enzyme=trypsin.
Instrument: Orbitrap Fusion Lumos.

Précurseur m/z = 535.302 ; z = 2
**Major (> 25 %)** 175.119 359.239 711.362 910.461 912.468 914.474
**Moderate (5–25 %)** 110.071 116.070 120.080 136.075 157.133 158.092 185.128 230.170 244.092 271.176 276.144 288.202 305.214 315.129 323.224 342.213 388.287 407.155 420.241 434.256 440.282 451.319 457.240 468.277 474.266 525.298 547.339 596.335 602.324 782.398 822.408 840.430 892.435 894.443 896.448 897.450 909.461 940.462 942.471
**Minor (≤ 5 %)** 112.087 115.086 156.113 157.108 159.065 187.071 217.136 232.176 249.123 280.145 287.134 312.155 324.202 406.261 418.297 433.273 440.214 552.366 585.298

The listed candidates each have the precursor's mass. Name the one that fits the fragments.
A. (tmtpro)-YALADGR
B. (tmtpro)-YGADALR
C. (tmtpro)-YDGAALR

B = (tmtpro)-YGADALR.

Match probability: 0.99
Annotation:
* 359.239 = y(3)
* 175.119 = y(1)
* 711.362 = b(4)
* 305.214 = cleaved tag
* 782.398 = b(5)
* 158.092 = y(1)-NH3
* 136.075 = immonium Y
* 271.176 = y(2)-NH3
* 468.277 = b(1)
* 315.129 = internal-GADA
* 596.335 = b(3)
* 244.092 = internal-GAD
* 602.324 = y(6)
* 525.298 = b(2)
* 288.202 = y(2)
* 457.240 = y(4)-NH3
* 440.282 = a(1)
* 342.213 = y(3)-NH3
* 474.266 = y(4)
* 112.087 = immonium R-NH3
* 585.298 = y(6)-NH3
* 157.108 = y(1)-H2O